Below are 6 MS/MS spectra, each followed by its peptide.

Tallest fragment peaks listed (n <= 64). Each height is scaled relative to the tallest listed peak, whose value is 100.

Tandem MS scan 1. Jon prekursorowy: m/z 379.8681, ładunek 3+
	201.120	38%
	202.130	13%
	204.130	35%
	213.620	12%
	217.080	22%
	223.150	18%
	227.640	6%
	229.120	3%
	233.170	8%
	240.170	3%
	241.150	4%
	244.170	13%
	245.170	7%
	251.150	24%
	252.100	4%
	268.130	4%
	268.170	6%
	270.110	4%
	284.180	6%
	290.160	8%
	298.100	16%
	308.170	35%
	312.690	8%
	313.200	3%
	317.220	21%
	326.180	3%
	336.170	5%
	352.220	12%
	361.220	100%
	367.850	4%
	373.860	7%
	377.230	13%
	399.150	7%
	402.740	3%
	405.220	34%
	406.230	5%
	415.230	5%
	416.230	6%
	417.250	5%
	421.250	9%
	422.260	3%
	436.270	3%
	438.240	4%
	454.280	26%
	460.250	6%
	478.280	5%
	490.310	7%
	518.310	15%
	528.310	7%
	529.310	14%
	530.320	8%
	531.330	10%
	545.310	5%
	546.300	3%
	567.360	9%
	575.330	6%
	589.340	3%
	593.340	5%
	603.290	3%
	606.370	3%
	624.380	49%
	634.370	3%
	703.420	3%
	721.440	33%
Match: EADTPGIHIGK (confidence 99%)
Ions assigned:
	201.120	38% "none"
	202.130	13% "none"
	204.130	35% "none"
	213.620	12% "none"
	217.080	22% "none"
	223.150	18% "none"
	227.640	6% "y4 2+"
	229.120	3% "none"
	233.170	8% "none"
	240.170	3% "none"
	241.150	4% "none"
	244.170	13% "none"
	245.170	7% "none"
	251.150	24% "none"
	252.100	4% "none"
	268.130	4% "none"
	268.170	6% "none"
	270.110	4% "none"
	284.180	6% "y5 2+"
	290.160	8% "none"
	298.100	16% "b3-H2O"
	308.170	35% "int(GIH)"
	312.690	8% "y6 2+"
	313.200	3% "none"
	317.220	21% "y3"
	326.180	3% "none"
	336.170	5% "none"
	352.220	12% "none"
	361.220	100% "y7 2+"
	367.850	4% "none"
	373.860	7% "precursor-H2O 3+"
	377.230	13% "none"
	399.150	7% "b4-H2O"
	402.740	3% "y8-H2O 2+"
	405.220	34% "int(PGIH)"
	406.230	5% "none"
	415.230	5% "none"
	416.230	6% "none"
	417.250	5% "none"
	421.250	9% "none"
	422.260	3% "none"
	436.270	3% "none"
	438.240	4% "none"
	454.280	26% "y4"
	460.250	6% "y9-H2O 2+"
	478.280	5% "none"
	490.310	7% "none"
	518.310	15% "int(PGIHI)"
	528.310	7% "none"
	529.310	14% "none"
	530.320	8% "none"
	531.330	10% "none"
	545.310	5% "none"
	546.300	3% "none"
	567.360	9% "y5"
	575.330	6% "int(PGIHIG)"
	589.340	3% "none"
	593.340	5% "none"
	603.290	3% "none"
	606.370	3% "none"
	624.380	49% "y6"
	634.370	3% "none"
	703.420	3% "none"
	721.440	33% "y7"

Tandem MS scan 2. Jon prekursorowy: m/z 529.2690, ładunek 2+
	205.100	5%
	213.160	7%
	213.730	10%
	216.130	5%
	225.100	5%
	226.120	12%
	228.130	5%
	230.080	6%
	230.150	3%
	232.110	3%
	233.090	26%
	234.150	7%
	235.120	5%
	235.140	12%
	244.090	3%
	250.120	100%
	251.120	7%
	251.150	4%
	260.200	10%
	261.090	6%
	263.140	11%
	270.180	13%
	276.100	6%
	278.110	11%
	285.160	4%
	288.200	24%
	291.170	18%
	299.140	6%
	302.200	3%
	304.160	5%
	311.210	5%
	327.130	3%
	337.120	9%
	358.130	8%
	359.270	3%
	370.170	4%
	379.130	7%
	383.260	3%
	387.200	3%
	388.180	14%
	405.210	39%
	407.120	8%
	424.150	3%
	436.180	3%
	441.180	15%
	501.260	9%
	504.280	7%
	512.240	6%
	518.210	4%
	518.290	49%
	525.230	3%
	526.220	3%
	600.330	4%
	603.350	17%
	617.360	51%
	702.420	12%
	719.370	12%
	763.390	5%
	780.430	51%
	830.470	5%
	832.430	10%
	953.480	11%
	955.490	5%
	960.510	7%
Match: NYYVINGSK (confidence 99%)
Ions assigned:
	205.100	5% "none"
	213.160	7% "int(VI)"
	213.730	10% "none"
	216.130	5% "y2-H2O"
	225.100	5% "none"
	226.120	12% "none"
	228.130	5% "none"
	230.080	6% "none"
	230.150	3% "none"
	232.110	3% "none"
	233.090	26% "none"
	234.150	7% "none"
	235.120	5% "none"
	235.140	12% "none"
	244.090	3% "none"
	250.120	100% "a2"
	251.120	7% "none"
	251.150	4% "none"
	260.200	10% "none"
	261.090	6% "b2-NH3"
	263.140	11% "int(YV)"
	270.180	13% "none"
	276.100	6% "none"
	278.110	11% "b2"
	285.160	4% "none"
	288.200	24% "none"
	291.170	18% "y3"
	299.140	6% "none"
	302.200	3% "none"
	304.160	5% "none"
	311.210	5% "none"
	327.130	3% "none"
	337.120	9% "none"
	358.130	8% "none"
	359.270	3% "none"
	370.170	4% "none"
	379.130	7% "none"
	383.260	3% "none"
	387.200	3% "y4-H2O"
	388.180	14% "y4-NH3"
	405.210	39% "y4"
	407.120	8% "none"
	424.150	3% "b3-NH3"
	436.180	3% "none"
	441.180	15% "b3"
	501.260	9% "y5-NH3"
	504.280	7% "none"
	512.240	6% "none"
	518.210	4% "none"
	518.290	49% "y5"
	525.230	3% "none"
	526.220	3% "none"
	600.330	4% "y6-NH3"
	603.350	17% "none"
	617.360	51% "y6"
	702.420	12% "none"
	719.370	12% "none"
	763.390	5% "y7-NH3"
	780.430	51% "y7"
	830.470	5% "none"
	832.430	10% "none"
	953.480	11% "none"
	955.490	5% "none"
	960.510	7% "none"

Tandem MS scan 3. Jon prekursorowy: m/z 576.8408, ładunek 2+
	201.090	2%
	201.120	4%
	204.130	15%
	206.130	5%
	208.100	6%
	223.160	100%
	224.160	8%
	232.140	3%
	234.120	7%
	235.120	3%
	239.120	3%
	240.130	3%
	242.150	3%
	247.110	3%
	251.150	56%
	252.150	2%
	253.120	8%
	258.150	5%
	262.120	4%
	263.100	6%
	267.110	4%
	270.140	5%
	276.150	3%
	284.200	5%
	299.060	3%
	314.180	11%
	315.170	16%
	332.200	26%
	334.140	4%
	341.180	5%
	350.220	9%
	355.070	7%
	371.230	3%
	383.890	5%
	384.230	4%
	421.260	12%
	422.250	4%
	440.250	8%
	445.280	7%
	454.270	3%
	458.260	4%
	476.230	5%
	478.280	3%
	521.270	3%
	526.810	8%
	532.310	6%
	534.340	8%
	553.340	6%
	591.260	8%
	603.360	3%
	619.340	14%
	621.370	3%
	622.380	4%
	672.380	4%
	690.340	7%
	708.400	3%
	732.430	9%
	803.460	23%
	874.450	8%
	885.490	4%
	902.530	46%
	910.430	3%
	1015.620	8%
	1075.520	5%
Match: HIVAISSIQGK (confidence 99%)
Ions assigned:
	201.090	2% "none"
	201.120	4% "none"
	204.130	15% "none"
	206.130	5% "none"
	208.100	6% "none"
	223.160	100% "none"
	224.160	8% "none"
	232.140	3% "none"
	234.120	7% "none"
	235.120	3% "none"
	239.120	3% "none"
	240.130	3% "none"
	242.150	3% "none"
	247.110	3% "none"
	251.150	56% "b2"
	252.150	2% "none"
	253.120	8% "none"
	258.150	5% "y5-NH3 2+"
	262.120	4% "none"
	263.100	6% "none"
	267.110	4% "none"
	270.140	5% "none"
	276.150	3% "none"
	284.200	5% "none"
	299.060	3% "none"
	314.180	11% "y3-H2O"
	315.170	16% "y3-NH3"
	332.200	26% "none"
	334.140	4% "none"
	341.180	5% "none"
	350.220	9% "b3"
	355.070	7% "none"
	371.230	3% "int(VAIS)"
	383.890	5% "none"
	384.230	4% "none"
	421.260	12% "b4"
	422.250	4% "none"
	440.250	8% "none"
	445.280	7% "y4"
	454.270	3% "none"
	458.260	4% "none"
	476.230	5% "none"
	478.280	3% "none"
	521.270	3% "none"
	526.810	8% "none"
	532.310	6% "y5"
	534.340	8% "b5"
	553.340	6% "none"
	591.260	8% "none"
	603.360	3% "b6-H2O"
	619.340	14% "y6"
	621.370	3% "b6"
	622.380	4% "none"
	672.380	4% "none"
	690.340	7% "none"
	708.400	3% "b7"
	732.430	9% "y7"
	803.460	23% "y8"
	874.450	8% "none"
	885.490	4% "y9-NH3"
	902.530	46% "y9"
	910.430	3% "none"
	1015.620	8% "y10"
	1075.520	5% "none"

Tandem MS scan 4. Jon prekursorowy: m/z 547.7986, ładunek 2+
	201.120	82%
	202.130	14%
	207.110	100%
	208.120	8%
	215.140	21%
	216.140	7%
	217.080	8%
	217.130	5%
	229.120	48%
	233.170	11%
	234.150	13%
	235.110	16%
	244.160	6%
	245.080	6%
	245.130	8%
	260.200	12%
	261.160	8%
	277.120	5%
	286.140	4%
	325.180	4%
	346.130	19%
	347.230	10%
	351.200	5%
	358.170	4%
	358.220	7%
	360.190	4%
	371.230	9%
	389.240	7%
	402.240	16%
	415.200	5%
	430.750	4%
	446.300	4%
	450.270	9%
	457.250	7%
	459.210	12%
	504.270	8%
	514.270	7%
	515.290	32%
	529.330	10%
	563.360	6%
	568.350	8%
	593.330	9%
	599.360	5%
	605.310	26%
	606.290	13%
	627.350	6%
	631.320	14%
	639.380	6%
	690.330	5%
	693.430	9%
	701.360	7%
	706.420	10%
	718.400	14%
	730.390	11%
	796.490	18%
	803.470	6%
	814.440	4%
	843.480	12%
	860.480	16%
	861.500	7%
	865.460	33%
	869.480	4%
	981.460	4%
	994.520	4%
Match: SFGPIM[+15.9949]VISK (confidence 99%)
Ions assigned:
	201.120	82% "none"
	202.130	14% "none"
	207.110	100% "a2"
	208.120	8% "none"
	215.140	21% "none"
	216.140	7% "none"
	217.080	8% "none"
	217.130	5% "none"
	229.120	48% "none"
	233.170	11% "none"
	234.150	13% "none"
	235.110	16% "b2"
	244.160	6% "none"
	245.080	6% "none"
	245.130	8% "none"
	260.200	12% "none"
	261.160	8% "none"
	277.120	5% "none"
	286.140	4% "none"
	325.180	4% "none"
	346.130	19% "none"
	347.230	10% "y3"
	351.200	5% "none"
	358.170	4% "none"
	358.220	7% "none"
	360.190	4% "none"
	371.230	9% "none"
	389.240	7% "none"
	402.240	16% "y7 2+"
	415.200	5% "int(GPIM[+15.9949])"
	430.750	4% "y8 2+"
	446.300	4% "y4"
	450.270	9% "none"
	457.250	7% "int(PIM[+15.9949]V)"
	459.210	12% "none"
	504.270	8% "none"
	514.270	7% "none"
	515.290	32% "none"
	529.330	10% "none"
	563.360	6% "none"
	568.350	8% "none"
	593.330	9% "y5"
	599.360	5% "none"
	605.310	26% "none"
	606.290	13% "none"
	627.350	6% "none"
	631.320	14% "none"
	639.380	6% "none"
	690.330	5% "none"
	693.430	9% "none"
	701.360	7% "none"
	706.420	10% "y6"
	718.400	14% "none"
	730.390	11% "none"
	796.490	18% "y8-CH4SO"
	803.470	6% "y7"
	814.440	4% "none"
	843.480	12% "y8-NH3"
	860.480	16% "y8"
	861.500	7% "none"
	865.460	33% "none"
	869.480	4% "none"
	981.460	4% "none"
	994.520	4% "none"

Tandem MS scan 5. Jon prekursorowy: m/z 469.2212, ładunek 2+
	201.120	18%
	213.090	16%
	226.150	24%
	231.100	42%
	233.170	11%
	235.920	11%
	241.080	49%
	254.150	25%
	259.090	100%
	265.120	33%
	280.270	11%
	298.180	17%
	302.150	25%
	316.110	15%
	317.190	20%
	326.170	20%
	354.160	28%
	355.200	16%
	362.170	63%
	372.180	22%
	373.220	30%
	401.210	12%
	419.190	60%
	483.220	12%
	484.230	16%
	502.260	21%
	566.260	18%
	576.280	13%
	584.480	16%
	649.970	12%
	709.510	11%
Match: EEIFGPVM[+15.9949] (confidence 95%)
Ions assigned:
	201.120	18% "y2-CH4SO"
	213.090	16% "none"
	226.150	24% "none"
	231.100	42% "a2"
	233.170	11% "none"
	235.920	11% "none"
	241.080	49% "b2-H2O"
	254.150	25% "int(GPV)"
	259.090	100% "b2"
	265.120	33% "y2"
	280.270	11% "none"
	298.180	17% "none"
	302.150	25% "int(FGP)"
	316.110	15% "none"
	317.190	20% "none"
	326.170	20% "none"
	354.160	28% "b3-H2O"
	355.200	16% "none"
	362.170	63% "y3"
	372.180	22% "b3"
	373.220	30% "none"
	401.210	12% "none"
	419.190	60% "y4"
	483.220	12% "none"
	484.230	16% "none"
	502.260	21% "y5-CH4SO"
	566.260	18% "y5"
	576.280	13% "none"
	584.480	16% "none"
	649.970	12% "none"
	709.510	11% "none"

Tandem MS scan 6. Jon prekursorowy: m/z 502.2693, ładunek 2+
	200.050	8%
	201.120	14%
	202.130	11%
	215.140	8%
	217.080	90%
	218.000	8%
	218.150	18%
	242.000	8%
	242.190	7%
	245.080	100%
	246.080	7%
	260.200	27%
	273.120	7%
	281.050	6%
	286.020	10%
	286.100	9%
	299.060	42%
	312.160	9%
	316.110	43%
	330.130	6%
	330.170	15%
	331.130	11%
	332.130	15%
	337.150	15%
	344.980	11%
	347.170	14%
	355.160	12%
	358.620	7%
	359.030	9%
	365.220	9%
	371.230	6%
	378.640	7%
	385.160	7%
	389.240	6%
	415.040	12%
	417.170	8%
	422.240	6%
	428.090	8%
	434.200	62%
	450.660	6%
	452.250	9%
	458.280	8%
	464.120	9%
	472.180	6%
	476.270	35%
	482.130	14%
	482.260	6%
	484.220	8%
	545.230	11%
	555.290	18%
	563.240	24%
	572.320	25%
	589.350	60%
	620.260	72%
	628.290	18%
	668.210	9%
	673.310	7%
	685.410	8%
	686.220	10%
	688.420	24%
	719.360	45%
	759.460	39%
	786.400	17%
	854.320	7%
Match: DEAVLSELK (confidence 99%)
Ions assigned:
	200.050	8% "none"
	201.120	14% "none"
	202.130	11% "none"
	215.140	8% "none"
	217.080	90% "a2"
	218.000	8% "none"
	218.150	18% "none"
	242.000	8% "none"
	242.190	7% "none"
	245.080	100% "b2"
	246.080	7% "none"
	260.200	27% "y2"
	273.120	7% "none"
	281.050	6% "none"
	286.020	10% "none"
	286.100	9% "none"
	299.060	42% "none"
	312.160	9% "none"
	316.110	43% "b3"
	330.130	6% "none"
	330.170	15% "none"
	331.130	11% "none"
	332.130	15% "none"
	337.150	15% "none"
	344.980	11% "none"
	347.170	14% "none"
	355.160	12% "none"
	358.620	7% "none"
	359.030	9% "none"
	365.220	9% "none"
	371.230	6% "y3-H2O"
	378.640	7% "none"
	385.160	7% "none"
	389.240	6% "y3"
	415.040	12% "none"
	417.170	8% "none"
	422.240	6% "none"
	428.090	8% "none"
	434.200	62% "none"
	450.660	6% "none"
	452.250	9% "none"
	458.280	8% "none"
	464.120	9% "none"
	472.180	6% "none"
	476.270	35% "y4"
	482.130	14% "none"
	482.260	6% "none"
	484.220	8% "none"
	545.230	11% "none"
	555.290	18% "none"
	563.240	24% "none"
	572.320	25% "y5-NH3"
	589.350	60% "y5"
	620.260	72% "none"
	628.290	18% "none"
	668.210	9% "none"
	673.310	7% "none"
	685.410	8% "none"
	686.220	10% "none"
	688.420	24% "y6"
	719.360	45% "none"
	759.460	39% "y7"
	786.400	17% "none"
	854.320	7% "none"

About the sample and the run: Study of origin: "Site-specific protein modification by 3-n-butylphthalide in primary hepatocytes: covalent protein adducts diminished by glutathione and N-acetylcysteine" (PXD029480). In terms of species, the sample is from Rattus norvegicus. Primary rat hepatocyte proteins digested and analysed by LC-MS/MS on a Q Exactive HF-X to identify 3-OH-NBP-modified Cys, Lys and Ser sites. Proteins were subjected to digestion with trypsin. Instrument | Q Exactive HF-X.